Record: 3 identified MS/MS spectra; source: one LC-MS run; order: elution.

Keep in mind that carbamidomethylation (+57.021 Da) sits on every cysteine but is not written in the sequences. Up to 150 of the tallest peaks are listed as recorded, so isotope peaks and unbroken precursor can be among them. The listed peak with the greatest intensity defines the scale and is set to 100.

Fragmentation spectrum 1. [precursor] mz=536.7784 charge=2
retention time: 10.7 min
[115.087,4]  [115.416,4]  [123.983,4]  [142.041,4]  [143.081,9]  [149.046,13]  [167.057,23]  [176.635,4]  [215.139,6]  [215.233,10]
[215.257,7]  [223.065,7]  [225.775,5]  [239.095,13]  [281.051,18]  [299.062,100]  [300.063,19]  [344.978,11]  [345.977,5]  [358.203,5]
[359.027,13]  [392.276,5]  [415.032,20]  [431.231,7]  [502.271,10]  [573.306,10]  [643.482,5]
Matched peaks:
y4: 431.231
y5: 502.271
y6: 573.306
b2: 143.081
a2: 115.087
Best match: AAATNAAAGAQR
Assignment confidence: 0.90
Calculated mass: 1071.5421 Da
Precursor error: +0.1 ppm
Share of listed intensity explained: 12%
Backbone bonds with an ion: 4 of 11
Precursor neutral mass: 1071.542 Da
Residues the ladder does not order: A3-A6, G9-R12

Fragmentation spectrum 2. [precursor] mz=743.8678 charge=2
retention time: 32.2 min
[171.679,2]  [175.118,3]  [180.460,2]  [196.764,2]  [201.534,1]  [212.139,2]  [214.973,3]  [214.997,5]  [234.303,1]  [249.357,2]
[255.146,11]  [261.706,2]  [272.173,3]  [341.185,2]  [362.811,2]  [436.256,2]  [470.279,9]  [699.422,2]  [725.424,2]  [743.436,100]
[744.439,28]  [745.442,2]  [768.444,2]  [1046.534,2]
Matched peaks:
y1: 175.118
y4: 470.279
y7: 768.444
y9: 1046.534
Best match: ASGPQDYANIPPTR
Assignment confidence: 0.90
Calculated mass: 1485.7212 Da
Precursor error: -0.1 ppm
Share of listed intensity explained: 8%
Backbone bonds with an ion: 4 of 13
Precursor neutral mass: 1485.721 Da
Residues the ladder does not order: A1-Q5, D6-Y7, A8-I10, P11-T13

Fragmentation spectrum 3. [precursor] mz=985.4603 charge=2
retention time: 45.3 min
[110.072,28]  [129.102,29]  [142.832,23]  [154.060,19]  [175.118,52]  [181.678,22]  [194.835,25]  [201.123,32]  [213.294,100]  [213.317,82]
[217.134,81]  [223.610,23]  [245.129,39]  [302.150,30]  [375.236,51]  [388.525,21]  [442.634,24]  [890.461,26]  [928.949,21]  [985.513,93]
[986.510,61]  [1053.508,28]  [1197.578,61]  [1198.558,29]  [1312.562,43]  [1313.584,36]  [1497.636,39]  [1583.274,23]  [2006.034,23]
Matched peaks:
y1: 175.118
y3: 375.236
y8: 890.461
y11: 1197.578
a2: 201.123
internal PFG: 302.150
Best match: EVPFGQDGSYSDEAIVTR
Assignment confidence: 0.90
Calculated mass: 1968.9065 Da
Precursor error: -0.2 ppm
Share of listed intensity explained: 22%
Backbone bonds with an ion: 4 of 17
Precursor neutral mass: 1968.906 Da
Residues the ladder does not order: E1-D7, G8-Y10, S11-I15, V16-T17

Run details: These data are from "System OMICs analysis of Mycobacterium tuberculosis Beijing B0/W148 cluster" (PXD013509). Organism: Mycobacterium tuberculosis. Conditions of this sample: material: cells; medium: Middlebrook 7H9 with OADC; extract: whole-cell lysate, in-gel trypsin digest. The peptides come from proteins digested with trypsin. What were the spectra measured on? Q Exactive.